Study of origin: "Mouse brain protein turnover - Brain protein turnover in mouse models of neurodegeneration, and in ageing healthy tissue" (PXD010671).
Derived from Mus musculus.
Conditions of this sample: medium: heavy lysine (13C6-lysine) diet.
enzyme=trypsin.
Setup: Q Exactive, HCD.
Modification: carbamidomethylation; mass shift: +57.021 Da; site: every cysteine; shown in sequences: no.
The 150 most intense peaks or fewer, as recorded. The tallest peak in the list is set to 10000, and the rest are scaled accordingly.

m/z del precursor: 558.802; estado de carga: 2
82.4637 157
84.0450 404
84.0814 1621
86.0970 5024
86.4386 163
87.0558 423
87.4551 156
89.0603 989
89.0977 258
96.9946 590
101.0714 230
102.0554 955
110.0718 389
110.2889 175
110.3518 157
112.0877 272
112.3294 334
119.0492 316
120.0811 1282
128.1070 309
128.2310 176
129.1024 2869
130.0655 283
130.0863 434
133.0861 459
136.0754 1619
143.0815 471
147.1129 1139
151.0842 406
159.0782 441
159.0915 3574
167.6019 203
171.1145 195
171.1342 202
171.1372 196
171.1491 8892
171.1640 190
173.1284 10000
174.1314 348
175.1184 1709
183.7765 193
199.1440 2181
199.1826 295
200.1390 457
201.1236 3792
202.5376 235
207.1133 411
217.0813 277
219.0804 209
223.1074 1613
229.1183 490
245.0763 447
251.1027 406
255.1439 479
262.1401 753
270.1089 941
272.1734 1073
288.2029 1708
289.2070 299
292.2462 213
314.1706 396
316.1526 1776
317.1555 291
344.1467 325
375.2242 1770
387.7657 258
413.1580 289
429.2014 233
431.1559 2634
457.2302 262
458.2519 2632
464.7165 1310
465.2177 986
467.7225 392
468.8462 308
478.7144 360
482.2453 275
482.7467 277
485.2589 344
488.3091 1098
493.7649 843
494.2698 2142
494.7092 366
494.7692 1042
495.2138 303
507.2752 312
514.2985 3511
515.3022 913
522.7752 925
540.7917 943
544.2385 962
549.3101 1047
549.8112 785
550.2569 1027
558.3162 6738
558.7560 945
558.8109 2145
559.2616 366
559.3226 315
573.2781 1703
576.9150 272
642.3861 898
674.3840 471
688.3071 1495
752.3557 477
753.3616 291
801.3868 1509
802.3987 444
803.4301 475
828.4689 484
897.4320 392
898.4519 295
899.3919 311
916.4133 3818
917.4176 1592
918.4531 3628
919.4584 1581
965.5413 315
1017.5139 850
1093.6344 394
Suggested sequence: VVDEWLLDK
Conf.: firm, 99%
Runners-up: -
Chemical formula: C52H81N11O16
Theoretical neutral mass: 1115.5863 Da
Share of listed intensity explained: 32%
Explained peaks: 147.1129 y1 | 262.1401 y2 | 375.2242 y3 | 488.3091 y4 | 674.3840 y5 | 803.4301 y6 | 918.4531 y7 | 199.1440 b2 | 314.1706 b3 | 129.1024 y1-H2O | 130.0863 y1-NH3 | 171.1491 a2 | 344.1467 int VDE | 431.1559 int DEW | 544.2385 int DEWL | 84.0450 imm(E-H2O) | 84.0814 imm(K-NH3) | 86.0970 imm(L/I) | 102.0554 imm(E) | 159.0915 imm(W) | 919.4584 y7 iso1